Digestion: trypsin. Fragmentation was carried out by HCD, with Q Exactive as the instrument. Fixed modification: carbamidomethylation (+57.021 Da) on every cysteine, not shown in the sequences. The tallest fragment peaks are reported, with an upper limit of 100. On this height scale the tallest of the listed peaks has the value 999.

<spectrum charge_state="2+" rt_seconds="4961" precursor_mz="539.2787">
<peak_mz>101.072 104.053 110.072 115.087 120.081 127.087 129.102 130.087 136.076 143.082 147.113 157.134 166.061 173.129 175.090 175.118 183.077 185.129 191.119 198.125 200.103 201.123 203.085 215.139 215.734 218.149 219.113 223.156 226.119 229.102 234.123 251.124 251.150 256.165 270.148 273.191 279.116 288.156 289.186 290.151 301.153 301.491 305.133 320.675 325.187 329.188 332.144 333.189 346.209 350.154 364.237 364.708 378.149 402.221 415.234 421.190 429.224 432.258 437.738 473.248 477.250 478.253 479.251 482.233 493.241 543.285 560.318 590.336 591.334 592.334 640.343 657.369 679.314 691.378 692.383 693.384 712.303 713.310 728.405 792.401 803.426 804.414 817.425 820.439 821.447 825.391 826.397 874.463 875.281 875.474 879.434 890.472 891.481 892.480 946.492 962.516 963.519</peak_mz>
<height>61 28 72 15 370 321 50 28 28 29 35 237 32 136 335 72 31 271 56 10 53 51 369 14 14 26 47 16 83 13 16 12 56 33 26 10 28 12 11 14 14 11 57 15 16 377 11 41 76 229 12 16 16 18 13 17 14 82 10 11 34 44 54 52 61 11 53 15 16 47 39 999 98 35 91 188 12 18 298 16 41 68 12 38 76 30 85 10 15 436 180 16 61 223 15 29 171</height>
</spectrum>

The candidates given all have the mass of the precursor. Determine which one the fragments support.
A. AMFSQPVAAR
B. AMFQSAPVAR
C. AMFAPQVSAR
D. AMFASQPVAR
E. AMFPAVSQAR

C, peptide AMFAPQVSAR. Matched b and y ions by option: 6 for A, 6 for B, 12 for C, 9 for D and 7 for E.

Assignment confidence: near certain, 99%
Fragment annotation:
mz,ion
101.072,imm. Q
104.053,imm. M
120.081,imm. F
175.090,a2
175.118,y1
191.119,internal-FA-CO
198.125,internal-PQ-CO
203.085,b2
219.113,internal-FA
226.119,internal-PQ
251.124,internal-MF-CO
279.116,internal-MF
320.675,y6-NH3++
325.187,internal-PQV
329.188,y6++
332.144,b3-H2O
333.189,y3
350.154,b3
364.708,y7++
415.234,y4-NH3
421.190,b4
432.258,y4
543.285,y5-NH3
560.318,y5
640.343,y6-NH3
657.369,y6
728.405,y7
875.474,y8